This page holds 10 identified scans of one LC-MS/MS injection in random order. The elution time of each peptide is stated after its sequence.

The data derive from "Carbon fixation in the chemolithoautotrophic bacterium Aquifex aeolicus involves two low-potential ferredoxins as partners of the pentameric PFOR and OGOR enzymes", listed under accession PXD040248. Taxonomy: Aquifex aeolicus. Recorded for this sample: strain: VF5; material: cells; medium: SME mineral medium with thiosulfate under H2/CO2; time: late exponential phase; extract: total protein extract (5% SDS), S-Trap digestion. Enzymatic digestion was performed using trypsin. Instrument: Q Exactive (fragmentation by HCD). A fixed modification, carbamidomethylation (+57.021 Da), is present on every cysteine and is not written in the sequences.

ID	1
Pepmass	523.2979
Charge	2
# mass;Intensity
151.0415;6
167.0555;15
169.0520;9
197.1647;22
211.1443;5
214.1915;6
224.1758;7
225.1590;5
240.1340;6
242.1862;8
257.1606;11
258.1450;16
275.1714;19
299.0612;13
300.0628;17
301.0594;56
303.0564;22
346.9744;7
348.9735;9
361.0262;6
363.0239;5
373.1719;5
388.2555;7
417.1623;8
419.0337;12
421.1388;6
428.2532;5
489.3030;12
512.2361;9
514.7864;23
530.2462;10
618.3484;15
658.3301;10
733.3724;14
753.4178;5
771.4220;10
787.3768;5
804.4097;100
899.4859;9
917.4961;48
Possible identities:
- KIADETLQK (0.99)
Fragment assignments: [(214.19, "a2"), (224.18, "b2-H2O"), (225.16, "b2-NH3"), (242.19, "b2"), (257.16, "y2-H2O"), (258.15, "y2-NH3"), (275.17, "y2"), (388.26, "y3"), (417.16, "int(ADET)"), (428.25, "b4"), (489.30, "y4"), (514.79, "precursor-NH3^2"), (618.35, "y5"), (733.37, "y6"), (753.42, "b7-H2O"), (771.42, "b7"), (787.38, "y7-NH3"), (804.41, "y7"), (899.49, "b8"), (917.50, "y8")]
RT: 27.5 min

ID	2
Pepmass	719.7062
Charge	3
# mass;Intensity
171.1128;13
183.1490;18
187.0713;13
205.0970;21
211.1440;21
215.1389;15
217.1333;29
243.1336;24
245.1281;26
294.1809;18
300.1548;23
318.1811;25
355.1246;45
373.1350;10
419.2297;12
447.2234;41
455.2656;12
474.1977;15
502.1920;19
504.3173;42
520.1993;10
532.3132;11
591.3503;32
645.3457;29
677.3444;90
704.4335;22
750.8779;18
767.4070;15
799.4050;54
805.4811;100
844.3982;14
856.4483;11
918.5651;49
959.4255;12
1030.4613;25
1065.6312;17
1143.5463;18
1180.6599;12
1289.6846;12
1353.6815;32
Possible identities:
- FGIEIPFPIIADHNM(ox)EVAK (0.99)
Fragment assignments: [(205.10, "b2"), (300.15, "int(GIE)"), (318.18, "b3"), (419.23, "a4"), (447.22, "b4"), (455.27, "int(IPFP)"), (645.35, "y12-CH4SO^2"), (677.34, "y12^2"), (750.88, "y13^2"), (767.41, "y14-CH4SO^2"), (799.41, "y14^2"), (844.40, "y7"), (959.43, "y8"), (1030.46, "y9"), (1143.55, "y10"), (1289.68, "y12-CH4SO"), (1353.68, "y12")]
Probably co-isolated: EGADFITLSPIFK/2 at m/z 719.38, with b2 187.07, y2 294.18, b4 373.14, y4 504.32, b5 520.20, y5 591.35, y6 704.43, y7 805.48, y8 918.57, y9 1065.63, y10 1180.66
RT: 137.2 min

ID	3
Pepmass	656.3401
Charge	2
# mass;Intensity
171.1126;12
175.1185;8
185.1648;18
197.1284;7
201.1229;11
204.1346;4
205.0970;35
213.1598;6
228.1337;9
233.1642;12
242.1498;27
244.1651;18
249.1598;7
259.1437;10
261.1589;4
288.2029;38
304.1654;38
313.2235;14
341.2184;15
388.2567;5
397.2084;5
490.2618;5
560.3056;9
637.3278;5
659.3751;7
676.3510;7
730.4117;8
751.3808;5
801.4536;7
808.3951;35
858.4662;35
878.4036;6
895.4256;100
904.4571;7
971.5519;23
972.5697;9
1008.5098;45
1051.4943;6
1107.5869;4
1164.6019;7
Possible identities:
- FGVISGNFSDLR (0.99)
Fragment assignments: [(175.12, "y1"), (185.16, "int(VI-CO)"), (201.12, "int(IS)"), (205.10, "b2"), (213.16, "int(VI)"), (288.20, "y2"), (304.17, "b3"), (490.26, "y4"), (637.33, "y5"), (808.40, "y7"), (878.40, "y8-NH3"), (895.43, "y8"), (1008.51, "y9"), (1107.59, "y10"), (1164.60, "y11")]
RT: 122.6 min

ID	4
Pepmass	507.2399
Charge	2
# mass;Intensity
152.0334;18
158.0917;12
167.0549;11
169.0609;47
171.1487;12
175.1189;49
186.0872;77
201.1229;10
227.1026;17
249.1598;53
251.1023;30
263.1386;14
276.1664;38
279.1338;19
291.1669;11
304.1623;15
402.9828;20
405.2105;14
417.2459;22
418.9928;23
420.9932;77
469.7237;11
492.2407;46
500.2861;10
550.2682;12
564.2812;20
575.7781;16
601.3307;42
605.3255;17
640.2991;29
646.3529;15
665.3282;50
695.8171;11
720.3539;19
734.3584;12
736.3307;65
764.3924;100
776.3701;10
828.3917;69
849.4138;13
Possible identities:
- GQYTM(ox)IER (0.99)
Fragment assignments: [(158.09, "a2"), (169.06, "b2-NH3"), (175.12, "y1"), (186.09, "b2"), (304.16, "y2"), (417.25, "y3"), (469.72, "y7-H2O^2"), (500.29, "y4-CH4SO"), (564.28, "y4"), (601.33, "y5-CH4SO"), (665.33, "y5"), (764.39, "y6-CH4SO"), (828.39, "y6")]
RT: 48.5 min

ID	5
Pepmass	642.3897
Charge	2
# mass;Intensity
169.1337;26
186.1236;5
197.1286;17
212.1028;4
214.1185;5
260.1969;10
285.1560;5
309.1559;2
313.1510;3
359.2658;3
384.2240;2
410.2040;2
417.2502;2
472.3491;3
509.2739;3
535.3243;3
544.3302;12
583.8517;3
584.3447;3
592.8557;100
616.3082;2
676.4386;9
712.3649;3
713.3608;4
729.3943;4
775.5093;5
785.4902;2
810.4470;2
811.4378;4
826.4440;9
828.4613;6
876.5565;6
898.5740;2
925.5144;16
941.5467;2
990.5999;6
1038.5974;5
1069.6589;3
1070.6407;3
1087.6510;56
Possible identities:
- VPPNTVGFLVIK (0.99)
Fragment assignments: [(169.13, "a2"), (197.13, "b2"), (212.10, "int(PN)"), (260.20, "y2"), (309.16, "int(PPN)"), (313.15, "int(PNT)"), (359.27, "y3"), (410.20, "int(PPNT)"), (417.25, "int(VGFL)"), (472.35, "y4"), (509.27, "b5"), (535.32, "y10-H2O^2"), (544.33, "y10^2"), (583.85, "y11-H2O^2"), (584.34, "y11-NH3^2"), (592.86, "y11^2"), (616.31, "int(PNTVGF)"), (676.44, "y6"), (775.51, "y7"), (876.56, "y8"), (925.51, "b9"), (990.60, "y9"), (1087.65, "y10")]
RT: 123.5 min

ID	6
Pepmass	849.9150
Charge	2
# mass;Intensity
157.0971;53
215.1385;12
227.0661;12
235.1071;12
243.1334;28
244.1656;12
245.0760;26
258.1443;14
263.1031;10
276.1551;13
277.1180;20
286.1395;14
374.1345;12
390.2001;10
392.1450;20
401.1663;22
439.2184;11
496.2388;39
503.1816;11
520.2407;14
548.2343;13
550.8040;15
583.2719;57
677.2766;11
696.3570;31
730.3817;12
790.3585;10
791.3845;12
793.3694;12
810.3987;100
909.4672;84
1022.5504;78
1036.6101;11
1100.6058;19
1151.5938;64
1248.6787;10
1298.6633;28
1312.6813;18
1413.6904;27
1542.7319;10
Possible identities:
- GVEDFELVNLSGYEK (0.99)
Fragment assignments: [(157.10, "b2"), (215.14, "int(EL-CO)"), (227.07, "int(ED-H2O)"), (235.11, "int(DF-CO)"), (243.13, "int(EL)"), (245.08, "int(ED)"), (258.14, "a3"), (263.10, "int(DF)"), (276.16, "y2"), (277.12, "int(FE)"), (286.14, "b3"), (374.13, "int(EDF-H2O)"), (390.20, "int(FEL)"), (392.15, "int(EDF)"), (401.17, "b4"), (439.22, "y3"), (496.24, "y4"), (520.24, "a5"), (548.23, "b5"), (583.27, "y5"), (677.28, "b6"), (696.36, "y6"), (790.36, "b7"), (793.37, "y7-NH3"), (810.40, "y7"), (909.47, "y8"), (1022.55, "y9"), (1151.59, "y10"), (1298.66, "y11"), (1413.69, "y12"), (1542.73, "y13")]
RT: 132.6 min

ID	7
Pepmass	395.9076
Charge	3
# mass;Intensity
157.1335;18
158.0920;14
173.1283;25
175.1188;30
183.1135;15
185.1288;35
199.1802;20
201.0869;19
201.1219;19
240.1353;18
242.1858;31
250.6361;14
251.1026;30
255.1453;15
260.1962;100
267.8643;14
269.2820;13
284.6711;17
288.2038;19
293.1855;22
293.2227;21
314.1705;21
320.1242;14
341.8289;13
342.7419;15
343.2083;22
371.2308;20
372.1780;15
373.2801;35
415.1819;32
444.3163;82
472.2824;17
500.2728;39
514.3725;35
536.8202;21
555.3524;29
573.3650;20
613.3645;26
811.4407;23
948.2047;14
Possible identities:
- LKEELEALLK (0.99)
Fragment assignments: [(157.13, "int(AL-CO)"), (185.13, "int(AL)"), (201.09, "int(EA)"), (242.19, "b2"), (250.64, "b4^2"), (260.20, "y2"), (314.17, "int(LEA)"), (371.23, "b3"), (372.18, "int(EEL)"), (373.28, "y3"), (444.32, "y4"), (500.27, "b4"), (536.82, "y9^2"), (555.35, "y5-H2O"), (573.37, "y5"), (613.36, "b5")]
RT: 103.5 min

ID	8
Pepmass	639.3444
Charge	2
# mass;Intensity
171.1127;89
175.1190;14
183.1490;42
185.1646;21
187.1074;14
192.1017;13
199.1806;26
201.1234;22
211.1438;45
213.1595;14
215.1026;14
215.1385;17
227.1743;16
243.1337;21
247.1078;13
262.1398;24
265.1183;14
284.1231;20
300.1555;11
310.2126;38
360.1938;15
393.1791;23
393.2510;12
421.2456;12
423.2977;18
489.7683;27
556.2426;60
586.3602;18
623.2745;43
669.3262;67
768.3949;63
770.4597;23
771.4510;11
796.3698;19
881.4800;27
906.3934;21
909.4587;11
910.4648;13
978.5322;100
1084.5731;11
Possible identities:
- GLEPLVIYMDK (0.99)
Fragment assignments: [(171.11, "b2"), (183.15, "int(PL-CO)"), (185.16, "int(LV-CO)"), (211.14, "int(PL)"), (213.16, "int(LV)"), (215.14, "int(LE-CO)"), (243.13, "int(LE)"), (262.14, "y2"), (300.16, "b3"), (310.21, "int(PLV)"), (393.18, "y3"), (423.30, "int(PLVI)"), (489.77, "y8^2"), (556.24, "y4"), (586.36, "int(PLVIY)"), (669.33, "y5"), (768.39, "y6"), (881.48, "y7"), (978.53, "y8")]
RT: 128.5 min

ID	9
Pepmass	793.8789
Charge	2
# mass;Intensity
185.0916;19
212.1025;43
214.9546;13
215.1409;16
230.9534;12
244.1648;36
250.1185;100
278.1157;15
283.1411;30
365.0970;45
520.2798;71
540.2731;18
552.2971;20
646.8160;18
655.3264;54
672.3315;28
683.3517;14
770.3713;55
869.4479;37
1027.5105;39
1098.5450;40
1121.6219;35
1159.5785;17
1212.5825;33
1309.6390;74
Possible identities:
- NYPNASAVSYPFEK (0.99)
Fragment assignments: [(212.10, "int(PN)"), (250.12, "a2"), (278.12, "b2"), (283.14, "int(PNA)"), (520.28, "y4"), (646.82, "y12-NH3^2"), (655.33, "y12^2"), (683.35, "y5"), (770.37, "y6"), (869.45, "y7"), (1027.51, "y9"), (1098.55, "y10"), (1212.58, "y11"), (1309.64, "y12")]
RT: 103.2 min

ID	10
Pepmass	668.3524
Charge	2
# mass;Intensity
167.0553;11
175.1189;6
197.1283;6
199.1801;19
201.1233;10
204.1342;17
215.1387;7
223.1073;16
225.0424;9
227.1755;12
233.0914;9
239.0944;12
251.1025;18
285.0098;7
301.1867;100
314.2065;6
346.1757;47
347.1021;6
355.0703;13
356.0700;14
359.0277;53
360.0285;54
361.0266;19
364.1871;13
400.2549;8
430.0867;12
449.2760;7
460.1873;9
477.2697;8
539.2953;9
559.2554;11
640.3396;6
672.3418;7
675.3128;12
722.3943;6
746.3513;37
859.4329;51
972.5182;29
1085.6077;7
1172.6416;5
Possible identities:
- YSIILACDVPGK (0.99)
Fragment assignments: [(197.13, "int(VP)"), (199.18, "int(II-CO)"), (201.12, "int(SI)"), (204.13, "y2"), (223.11, "a2"), (227.18, "int(II)"), (233.09, "b2-H2O"), (251.10, "b2"), (301.19, "y3"), (314.21, "int(SII)"), (346.18, "b3-H2O"), (347.10, "int(ACD)"), (364.19, "b3"), (400.25, "y4"), (449.28, "a4"), (460.19, "int(LACD)"), (477.27, "b4"), (675.31, "y6"), (746.35, "y7"), (859.43, "y8"), (972.52, "y9"), (1085.61, "y10"), (1172.64, "y11")]
RT: 111.4 min